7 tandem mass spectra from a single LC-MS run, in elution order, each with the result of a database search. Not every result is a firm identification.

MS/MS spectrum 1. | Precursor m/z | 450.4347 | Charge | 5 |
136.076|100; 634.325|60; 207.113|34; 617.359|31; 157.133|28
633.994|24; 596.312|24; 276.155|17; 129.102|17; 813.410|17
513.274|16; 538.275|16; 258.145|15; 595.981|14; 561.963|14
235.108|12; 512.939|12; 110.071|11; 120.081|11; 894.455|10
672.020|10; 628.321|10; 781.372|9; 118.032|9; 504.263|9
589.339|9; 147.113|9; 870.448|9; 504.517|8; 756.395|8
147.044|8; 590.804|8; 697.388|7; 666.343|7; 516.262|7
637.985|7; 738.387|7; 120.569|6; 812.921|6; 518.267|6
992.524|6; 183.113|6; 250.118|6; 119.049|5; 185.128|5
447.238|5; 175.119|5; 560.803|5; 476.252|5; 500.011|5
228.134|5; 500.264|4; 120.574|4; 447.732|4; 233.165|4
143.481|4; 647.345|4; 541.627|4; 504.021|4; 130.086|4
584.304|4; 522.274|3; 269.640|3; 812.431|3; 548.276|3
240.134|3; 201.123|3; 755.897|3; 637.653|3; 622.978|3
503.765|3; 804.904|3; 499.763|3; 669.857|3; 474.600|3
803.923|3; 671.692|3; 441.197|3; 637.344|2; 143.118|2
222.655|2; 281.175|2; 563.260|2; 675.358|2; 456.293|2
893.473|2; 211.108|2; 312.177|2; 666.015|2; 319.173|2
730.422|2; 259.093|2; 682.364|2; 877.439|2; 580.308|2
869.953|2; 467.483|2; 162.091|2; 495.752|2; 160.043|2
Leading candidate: YALN[Deamidated]YQRPPLHIDKFDEK
Probability correct: 60%
Could also be: YALNYQ[Deamidated]RPPLHIDKFDEK - 25%; YALNYQRPPLHIDKFDEK via the M+1 peak - 10%
Taxon: Caenorhabditis elegans
Neutral mass: 2247.137 Da
Fragment ions for the first candidate: y1 at 147.113, y2 at 276.155, y5 at 666.343, y6 at 781.372, y7 at 894.455, y7(2+) at 447.732, y8(2+) at 516.262, y11(2+) at 669.857, y13(3+) at 541.627, y14(2+) at 893.473, y14(3+) at 595.981, y15(3+) at 634.325, y16(3+) at 672.020, b2 at 235.108, y1-18 at 129.102, y1-17 at 130.086, y2-18 at 258.145, y7-17 at 877.439, a2 at 207.113, int AL-28 at 157.133, int AL at 185.128, int N[Deamidated]YQR at 563.260, imm H at 110.071, imm F at 120.081, imm Y at 136.076, y14(3+) iso1 at 596.312

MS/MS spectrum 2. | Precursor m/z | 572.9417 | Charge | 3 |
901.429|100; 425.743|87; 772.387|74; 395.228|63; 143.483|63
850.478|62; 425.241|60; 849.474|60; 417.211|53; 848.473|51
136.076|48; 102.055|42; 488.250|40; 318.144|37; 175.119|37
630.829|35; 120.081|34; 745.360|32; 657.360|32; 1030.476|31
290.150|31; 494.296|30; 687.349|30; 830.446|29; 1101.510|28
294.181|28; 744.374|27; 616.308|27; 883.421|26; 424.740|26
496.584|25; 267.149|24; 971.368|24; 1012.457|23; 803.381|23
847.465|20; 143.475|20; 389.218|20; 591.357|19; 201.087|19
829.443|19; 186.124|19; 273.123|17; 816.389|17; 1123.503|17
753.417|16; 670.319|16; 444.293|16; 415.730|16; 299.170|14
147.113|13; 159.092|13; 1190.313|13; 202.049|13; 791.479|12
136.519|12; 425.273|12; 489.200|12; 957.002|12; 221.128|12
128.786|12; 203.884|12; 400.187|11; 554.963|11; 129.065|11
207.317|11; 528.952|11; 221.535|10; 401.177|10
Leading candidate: W[Dioxidation]VVAQAEEDYVTFK
Probability correct: 90%
Matched intensity: 46%
Backbone bonds with an ion: 12 of 13
Taxon: Caenorhabditis elegans
Neutral mass: 1715.803 Da
Fragment ions: y1 at 147.113, y2 at 294.181, y3 at 395.228, y4 at 494.296, y5 at 657.360, y6 at 772.387, y7 at 901.429, y8 at 1030.476, y9 at 1101.510, b2 at 318.144, b3 at 417.211, b4 at 488.250, b5 at 616.308, b6 at 687.349, b7 at 816.389, y7-18 at 883.421, y8-18 at 1012.457, b6-17 at 670.319, a2 at 290.150, a3 at 389.218, int AE at 201.087, int VAQ at 299.170, imm E at 102.055, imm F at 120.081, imm Y at 136.076, imm W at 159.092

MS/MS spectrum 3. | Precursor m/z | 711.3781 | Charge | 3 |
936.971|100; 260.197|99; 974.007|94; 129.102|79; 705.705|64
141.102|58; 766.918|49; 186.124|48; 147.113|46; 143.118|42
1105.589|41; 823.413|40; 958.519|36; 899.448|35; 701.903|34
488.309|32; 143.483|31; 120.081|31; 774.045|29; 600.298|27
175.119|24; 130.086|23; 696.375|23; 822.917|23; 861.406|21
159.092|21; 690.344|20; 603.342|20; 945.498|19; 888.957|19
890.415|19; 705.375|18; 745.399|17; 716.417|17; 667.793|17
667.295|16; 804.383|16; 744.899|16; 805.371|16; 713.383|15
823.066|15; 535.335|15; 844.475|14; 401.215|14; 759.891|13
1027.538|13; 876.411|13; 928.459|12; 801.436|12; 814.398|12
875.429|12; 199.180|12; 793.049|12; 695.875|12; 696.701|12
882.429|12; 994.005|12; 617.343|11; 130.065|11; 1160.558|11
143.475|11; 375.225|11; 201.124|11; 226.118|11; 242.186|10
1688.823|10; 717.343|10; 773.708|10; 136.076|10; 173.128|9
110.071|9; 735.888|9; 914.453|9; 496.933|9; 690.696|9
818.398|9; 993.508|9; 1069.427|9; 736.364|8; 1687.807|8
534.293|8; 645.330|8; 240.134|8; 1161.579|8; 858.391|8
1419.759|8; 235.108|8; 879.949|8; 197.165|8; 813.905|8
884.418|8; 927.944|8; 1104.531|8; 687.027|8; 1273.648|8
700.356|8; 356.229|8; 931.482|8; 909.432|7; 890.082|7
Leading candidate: K[Carbamidomethyl]GIEDLGEKFNQLDLDLK
Probability correct: 75%
Could also be: [Carbamidomethyl]-KGIEDLGEKFNQLDLDLK - 15%
The doubt is over which residue is modified.
Taxon: Caenorhabditis elegans
Neutral mass: 2131.112 Da
Fragment ions for the first candidate: y1 at 147.113, y2 at 260.197, y3 at 375.225, y4 at 488.309, y5 at 603.342, y6 at 716.417, y7 at 844.475, y8 at 958.519, y9 at 1105.589, y10(2+) at 617.343, y12 at 1419.759, y13(2+) at 766.918, y15(2+) at 888.957, y16(2+) at 945.498, y17(2+) at 974.007, b3 at 356.229, b5 at 600.298, b6 at 713.383, b8 at 899.448, b9 at 1027.538, b14(2+) at 822.917, b16(2+) at 936.971, b17(2+) at 993.508, y1-18 at 129.102, y1-17 at 130.086, y2-18 at 242.186, y15-18(2+) at 879.949, b2-17 at 226.118, b8-17 at 882.429, b12-17(2+) at 700.356, b14-18(2+) at 813.905, b14-17(2+) at 814.398, b16-17(2+) at 928.459, p-18(3+) at 705.375, p-17(3+) at 705.705, imm F at 120.081, b14(2+) iso1 at 823.413, b17(2+) iso1 at 994.005

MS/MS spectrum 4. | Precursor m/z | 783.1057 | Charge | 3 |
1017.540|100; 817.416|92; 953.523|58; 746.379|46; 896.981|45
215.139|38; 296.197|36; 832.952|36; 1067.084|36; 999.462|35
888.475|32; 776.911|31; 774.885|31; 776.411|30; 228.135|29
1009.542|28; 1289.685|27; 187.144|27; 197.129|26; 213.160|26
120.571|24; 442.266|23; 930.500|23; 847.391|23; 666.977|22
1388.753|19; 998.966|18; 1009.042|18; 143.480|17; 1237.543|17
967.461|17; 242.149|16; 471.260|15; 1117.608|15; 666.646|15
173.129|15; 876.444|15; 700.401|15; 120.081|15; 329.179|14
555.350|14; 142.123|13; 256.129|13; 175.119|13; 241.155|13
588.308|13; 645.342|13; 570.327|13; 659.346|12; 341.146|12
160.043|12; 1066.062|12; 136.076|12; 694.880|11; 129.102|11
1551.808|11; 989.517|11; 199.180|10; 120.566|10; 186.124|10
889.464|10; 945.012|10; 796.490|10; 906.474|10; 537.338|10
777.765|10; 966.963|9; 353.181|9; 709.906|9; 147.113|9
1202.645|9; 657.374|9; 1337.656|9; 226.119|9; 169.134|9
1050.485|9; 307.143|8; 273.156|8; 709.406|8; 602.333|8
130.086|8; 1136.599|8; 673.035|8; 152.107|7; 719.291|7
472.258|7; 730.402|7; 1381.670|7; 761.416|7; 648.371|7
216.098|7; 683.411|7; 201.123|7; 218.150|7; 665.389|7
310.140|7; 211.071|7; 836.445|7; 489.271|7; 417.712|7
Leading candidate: LTVQLQLYVSK[Carbamidomethyl]SIASANQQAK
Probability correct: 75%
Neutral mass: 2346.295 Da
Fragment ions: y1 at 147.113, y2 at 218.150, y5 at 588.308, y6 at 659.346, y7 at 746.379, y8 at 817.416, y9 at 930.500, y10 at 1017.540, y11 at 1202.645, y12 at 1289.685, y12(2+) at 645.342, y13 at 1388.753, y13(2+) at 694.880, y14 at 1551.808, y14(2+) at 776.411, y15(2+) at 832.952, y16(2+) at 896.981, y17(2+) at 953.523, y19(2+) at 1067.084, y20(2+) at 1117.608, b2 at 215.139, b4 at 442.266, b5 at 555.350, b6 at 683.411, b7 at 796.490, b12(2+) at 709.406, y1-18 at 129.102, y1-17 at 130.086, y2-17 at 201.123, y3-17 at 329.179, y16-17(2+) at 888.475, y17-17(2+) at 945.012, y18-17(2+) at 1009.042, b2-18 at 197.129, b3-18 at 296.197, b5-18 at 537.338, b11-17(2+) at 657.374, b12-18(2+) at 700.401, a2 at 187.144, int VQ at 228.135, int QL at 242.149, int SK[Carbamidomethyl] at 273.156, imm Y at 136.076, b12(2+) iso1 at 709.906, y14(2+) iso1 at 776.911, y18-17(2+) iso1 at 1009.542

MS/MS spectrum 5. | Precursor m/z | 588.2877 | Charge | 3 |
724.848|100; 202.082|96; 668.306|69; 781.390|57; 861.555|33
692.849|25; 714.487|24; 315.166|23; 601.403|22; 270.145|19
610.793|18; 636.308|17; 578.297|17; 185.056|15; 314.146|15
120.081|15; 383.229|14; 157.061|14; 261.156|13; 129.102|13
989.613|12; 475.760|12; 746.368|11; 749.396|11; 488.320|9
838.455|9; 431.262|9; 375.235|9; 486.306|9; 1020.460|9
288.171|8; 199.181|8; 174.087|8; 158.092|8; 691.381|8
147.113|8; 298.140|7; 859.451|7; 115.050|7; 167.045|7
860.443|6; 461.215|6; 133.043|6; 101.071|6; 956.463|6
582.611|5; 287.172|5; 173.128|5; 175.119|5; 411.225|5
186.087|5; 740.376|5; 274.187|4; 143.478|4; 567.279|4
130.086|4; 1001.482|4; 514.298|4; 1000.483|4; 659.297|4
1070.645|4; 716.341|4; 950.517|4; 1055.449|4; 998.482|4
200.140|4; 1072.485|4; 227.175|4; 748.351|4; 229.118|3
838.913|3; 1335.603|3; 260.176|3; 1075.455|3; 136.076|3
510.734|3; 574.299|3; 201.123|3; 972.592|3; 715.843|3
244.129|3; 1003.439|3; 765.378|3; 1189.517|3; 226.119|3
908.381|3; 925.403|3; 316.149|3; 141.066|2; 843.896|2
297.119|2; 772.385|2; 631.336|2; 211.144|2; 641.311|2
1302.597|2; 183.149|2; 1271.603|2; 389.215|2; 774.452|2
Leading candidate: no confident match
Neutral mass: 1761.841 Da

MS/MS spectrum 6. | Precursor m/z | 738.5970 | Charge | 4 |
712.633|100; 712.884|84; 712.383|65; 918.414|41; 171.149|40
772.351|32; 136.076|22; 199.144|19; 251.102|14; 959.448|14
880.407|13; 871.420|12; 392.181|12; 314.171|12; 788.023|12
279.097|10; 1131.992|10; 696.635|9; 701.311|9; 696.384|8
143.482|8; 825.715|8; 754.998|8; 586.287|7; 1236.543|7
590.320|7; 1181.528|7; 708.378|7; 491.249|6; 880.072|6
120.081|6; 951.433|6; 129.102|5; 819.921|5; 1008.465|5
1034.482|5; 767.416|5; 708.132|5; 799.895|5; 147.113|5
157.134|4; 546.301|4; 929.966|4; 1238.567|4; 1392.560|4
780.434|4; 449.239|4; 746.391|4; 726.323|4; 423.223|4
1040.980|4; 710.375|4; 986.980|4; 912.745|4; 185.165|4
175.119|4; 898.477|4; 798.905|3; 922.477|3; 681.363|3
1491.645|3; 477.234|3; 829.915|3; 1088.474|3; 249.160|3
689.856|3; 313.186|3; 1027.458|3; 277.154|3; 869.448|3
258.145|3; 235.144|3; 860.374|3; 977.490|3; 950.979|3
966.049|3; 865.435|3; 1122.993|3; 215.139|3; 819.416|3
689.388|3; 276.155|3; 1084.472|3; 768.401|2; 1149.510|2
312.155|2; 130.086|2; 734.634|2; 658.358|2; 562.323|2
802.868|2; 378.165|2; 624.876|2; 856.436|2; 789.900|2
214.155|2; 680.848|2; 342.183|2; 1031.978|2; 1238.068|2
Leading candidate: VVDYLVSC[Carbamidomethyl]SGALKDSVSDYVADYFEK with a sodium ion in place of a proton (+21.982 Da) (unlocalised)
Probability correct: 90%
Taxon: Caenorhabditis elegans
Neutral mass: 2950.359 Da
Fragment ions: y1 at 147.113, y2 at 276.155, y3 at 423.223, y4 at 586.287, y5 at 701.311, y6 at 772.351, y7 at 871.420, y8 at 1034.482, y9 at 1149.510, y10 at 1236.543, y18(2+) at 1008.465, y19(2+) at 1088.474, y20(2+) at 1131.992, y20(3+) at 754.998, y21(2+) at 1181.528, y21(3+) at 788.023, y22(2+) at 1238.068, y22(3+) at 825.715, y23(3+) at 880.072, y24(3+) at 918.414, y25(3+) at 951.433, b2 at 199.144, b3 at 314.171, b4 at 477.234, b5 at 590.320, b6 at 689.388, b18(2+) at 959.448, b19(2+) at 1040.980, y1-18 at 129.102, y1-17 at 130.086, y2-18 at 258.145, y6-17(2+) at 378.165, y20-18(2+) at 1122.993, b19-18(2+) at 1031.978, a2 at 171.149, a4 at 449.239, a5 at 562.323, int DYL at 392.181, int VDYL at 491.249, imm F at 120.081, imm Y at 136.076, y23(3+) iso1 at 880.407, y22(2+) iso1 at 1238.567

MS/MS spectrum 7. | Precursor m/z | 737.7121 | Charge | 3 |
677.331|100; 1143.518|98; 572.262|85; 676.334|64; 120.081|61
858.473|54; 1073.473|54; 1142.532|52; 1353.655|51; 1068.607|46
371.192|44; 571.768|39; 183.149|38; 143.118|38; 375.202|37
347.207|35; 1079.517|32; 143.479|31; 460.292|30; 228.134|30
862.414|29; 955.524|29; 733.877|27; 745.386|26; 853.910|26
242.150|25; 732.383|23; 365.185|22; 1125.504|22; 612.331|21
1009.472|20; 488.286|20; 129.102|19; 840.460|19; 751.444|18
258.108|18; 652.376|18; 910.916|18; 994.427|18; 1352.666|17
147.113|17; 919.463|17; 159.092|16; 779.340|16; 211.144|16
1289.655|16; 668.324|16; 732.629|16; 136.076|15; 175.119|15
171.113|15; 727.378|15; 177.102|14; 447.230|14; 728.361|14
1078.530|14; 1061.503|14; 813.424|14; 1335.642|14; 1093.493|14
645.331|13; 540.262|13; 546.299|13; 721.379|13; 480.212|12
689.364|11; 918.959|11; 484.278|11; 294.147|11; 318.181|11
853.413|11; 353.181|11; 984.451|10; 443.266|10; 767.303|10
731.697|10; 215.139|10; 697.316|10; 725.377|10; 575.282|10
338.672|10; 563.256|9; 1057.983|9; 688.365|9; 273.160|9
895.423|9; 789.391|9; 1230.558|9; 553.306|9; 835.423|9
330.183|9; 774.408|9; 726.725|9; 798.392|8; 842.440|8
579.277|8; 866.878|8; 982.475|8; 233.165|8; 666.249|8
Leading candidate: GLGFLQEIPIPSN[Ammonia-loss]WPVDAM[Oxidation]K
Probability correct: 70%
Neutral mass: 2210.114 Da
Fragment ions: y1 at 147.113, y2 at 294.147, y3 at 365.185, y4 at 480.212, y5 at 579.277, y6 at 676.334, y6(2+) at 338.672, y7 at 862.414, y10 at 1143.518, y10(2+) at 572.262, y12 at 1353.655, y12(2+) at 677.331, y13(2+) at 733.877, y14(2+) at 798.392, y16(2+) at 918.959, b2 at 171.113, b3 at 228.134, b4 at 375.202, b5 at 488.286, b7 at 745.386, b8 at 858.473, b9 at 955.524, b10 at 1068.607, y1-18 at 129.102, y6-64 at 612.331, y10-64 at 1079.517, y10-18 at 1125.504, y10-64(2+) at 540.262, y10-18(2+) at 563.256, y12-64 at 1289.655, y12-18 at 1335.642, y12-64(2+) at 645.331, y12-18(2+) at 668.324, y14-18(2+) at 789.391, y15-18(2+) at 853.413, y15-17(2+) at 853.910, b7-18 at 727.378, b7-17 at 728.361, b8-18 at 840.460, a2 at 143.118, a4 at 347.207, a5 at 460.292, p-18(3+) at 731.697, int IP-28 at 183.149, int IP at 211.144, int LQ at 242.150, int QE at 258.108, int LGF at 318.181, int LQE-18 at 353.181, int LQE at 371.192, int LQEI at 484.278, imm F at 120.081, imm W at 159.092, y16(2+) iso1 at 919.463

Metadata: The sample was obtained from Caenorhabditis elegans. The study asks how the C. elegans dosage compensation condensin IDC is recruited to the X chromosomes and identifies SDC-3 as an adaptor binding the DPY-27 elbow. Purified recombinant condensin IDC subcomplexes and SDC-3 fragments were cross-linked with BS3 and analysed by cross-linking mass spectrometry to support cryo-EM structural modelling. Experimental condition: treatment: BS3 cross-linking; dose: 0.5 mM BS3; extract: in-gel trypsin digest of cross-linked bands. The protease here was trypsin. Instrument used: Orbitrap Ascend.